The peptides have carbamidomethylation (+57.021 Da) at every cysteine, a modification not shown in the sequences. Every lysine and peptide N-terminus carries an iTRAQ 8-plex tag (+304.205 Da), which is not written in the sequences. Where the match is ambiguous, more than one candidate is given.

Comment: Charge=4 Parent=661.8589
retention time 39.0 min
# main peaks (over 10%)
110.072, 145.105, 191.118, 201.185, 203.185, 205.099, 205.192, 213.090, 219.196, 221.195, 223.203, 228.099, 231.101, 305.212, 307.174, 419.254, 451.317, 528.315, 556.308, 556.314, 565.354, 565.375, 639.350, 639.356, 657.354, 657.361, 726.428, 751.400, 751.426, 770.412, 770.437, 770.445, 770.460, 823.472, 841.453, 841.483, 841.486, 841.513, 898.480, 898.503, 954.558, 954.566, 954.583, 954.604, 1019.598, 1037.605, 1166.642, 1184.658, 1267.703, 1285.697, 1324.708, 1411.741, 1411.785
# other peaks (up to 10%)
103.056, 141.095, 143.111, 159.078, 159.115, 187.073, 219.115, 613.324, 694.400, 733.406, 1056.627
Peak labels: 451.317 y1, 565.354 y2, 694.400 y3, 751.426 y4, 898.503 y5, 419.254 b1, 556.314 b2, 657.361 b3, 770.445 b4, 841.483 b5, 954.566 b6, 528.315 b7^2+, 1184.658 b8, 1285.697 b9, 733.406 y4-H2O, 639.350 b3-H2O, 823.472 b5-H2O, 1037.605 b7-H2O, 1166.642 b8-H2O, 1267.703 b9-H2O, 1324.708 b10-H2O, 1411.741 b11-H2O, 657.354 parent-H2O^4+, 187.073 int(GE), 110.072 imm. H, 305.212 intact tag
Suggested sequence: NHTLALTETGSVFAFGENK
Confidence: 99%
PTMs: only the fixed ones | Calculated mass: 2643.4118 Da | Precursor mass error: -2.0 ppm | Intensity explained: 52% | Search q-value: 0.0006 | From protein: Regulator of chromosome condensation 2 (RCC2, A0ABI8AE57) | Protein positions: 240-258 | Precursor neutral mass: 2643.406 Da | Residues the ladder does not order: G10-A14

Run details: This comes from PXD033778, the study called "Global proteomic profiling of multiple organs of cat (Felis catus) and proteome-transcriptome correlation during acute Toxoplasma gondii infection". Sample source (organism): Felis catus. The sample: time: 7 days post-infection. Digestion enzyme: trypsin. Instrument for these spectra: TripleTOF 5600.